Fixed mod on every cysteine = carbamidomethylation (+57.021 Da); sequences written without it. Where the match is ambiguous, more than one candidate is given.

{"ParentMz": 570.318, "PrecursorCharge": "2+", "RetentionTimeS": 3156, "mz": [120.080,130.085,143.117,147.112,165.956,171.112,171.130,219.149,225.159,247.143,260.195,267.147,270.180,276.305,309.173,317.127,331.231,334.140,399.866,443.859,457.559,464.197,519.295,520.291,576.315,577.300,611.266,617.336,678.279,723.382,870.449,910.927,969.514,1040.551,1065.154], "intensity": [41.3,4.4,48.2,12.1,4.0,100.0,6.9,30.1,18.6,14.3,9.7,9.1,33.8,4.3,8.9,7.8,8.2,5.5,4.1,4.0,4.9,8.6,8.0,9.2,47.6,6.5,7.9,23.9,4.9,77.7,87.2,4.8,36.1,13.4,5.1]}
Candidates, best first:
#1 VAVFFGGMAIK (confidence 99%)
Modified residues: none | Formula: C55H86N12O12S | Calculated monoisotopic mass: 1138.6209 Da | Share of listed intensity explained: 80% | Cleavages seen: 9 of 10 | From protein: Spliceosome RNA helicase DDX39B homolog (hel-1, Q18212) | Location: 141-151
Fragment annotation: 147.112 -> y1, 260.195 -> y2, 331.231 -> y3, 519.295 -> y5, 576.315 -> y6, 723.382 -> y7, 870.449 -> y8, 969.514 -> y9, 1040.551 -> y10, 171.112 -> b2, 270.180 -> b3, 130.085 -> y1-NH3, 143.117 -> a2, 219.149 -> int. VF-CO, 247.143 -> int. VF, 317.127 -> int. GGMA, 120.080 -> immonium F

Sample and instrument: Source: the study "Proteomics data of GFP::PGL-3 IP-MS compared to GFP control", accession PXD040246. In terms of species, the sample is from Caenorhabditis elegans. Sample details: material: embryos; treatment: heat stress (26 °C); extract: GFP-Trap immunoprecipitation. The protease used was trypsin. MS/MS on Orbitrap Exploris 480, fragmentation by HCD.